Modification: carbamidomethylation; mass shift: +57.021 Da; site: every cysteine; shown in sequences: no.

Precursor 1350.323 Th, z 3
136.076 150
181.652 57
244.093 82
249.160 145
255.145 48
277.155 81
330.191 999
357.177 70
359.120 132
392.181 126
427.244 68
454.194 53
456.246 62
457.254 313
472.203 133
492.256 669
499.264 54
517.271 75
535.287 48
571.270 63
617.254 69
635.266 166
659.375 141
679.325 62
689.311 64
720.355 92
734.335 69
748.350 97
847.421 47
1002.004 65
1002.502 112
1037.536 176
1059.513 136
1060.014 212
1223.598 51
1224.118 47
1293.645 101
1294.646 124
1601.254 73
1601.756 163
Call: YLDAGDLVPSDLTNELVDDRLNNPDAAN(+0.98)GFILDGYPR (fair, 80%)
Ion assignments:
136.076 150 [imm. Y]
181.652 57 [none]
244.093 82 [NE internal]
249.160 145 [a2+]
255.145 48 [y2-NH3+]
277.155 81 [b2+]
330.191 999 [none]
357.177 70 [NEL internal]
359.120 132 [DAGD internal]
392.181 126 [b3+]
427.244 68 [none]
454.194 53 [none]
456.246 62 [NELV internal]
457.254 313 [none]
472.203 133 [none]
492.256 669 [y4+]
499.264 54 [DRLN internal]
517.271 75 [none]
535.287 48 [none]
571.270 63 [none]
617.254 69 [b6-H2O+]
635.266 166 [b6+]
659.375 141 [none]
679.325 62 [none]
689.311 64 [none]
720.355 92 [y6+]
734.335 69 [none]
748.350 97 [b7+]
847.421 47 [b8+]
1002.004 65 [none]
1002.502 112 [y18++]
1037.536 176 [y9+]
1059.513 136 [none]
1060.014 212 [y19++]
1223.598 51 [y11+]
1224.118 47 [none]
1293.645 101 [none]
1294.646 124 [y12+]
1601.254 73 [none]
1601.756 163 [y29++]

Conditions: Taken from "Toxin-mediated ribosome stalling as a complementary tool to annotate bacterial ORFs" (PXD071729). Species of origin: Mycobacterium tuberculosis H37Rv. The sample was digested using trypsin. What were the spectra measured on? Orbitrap Eclipse.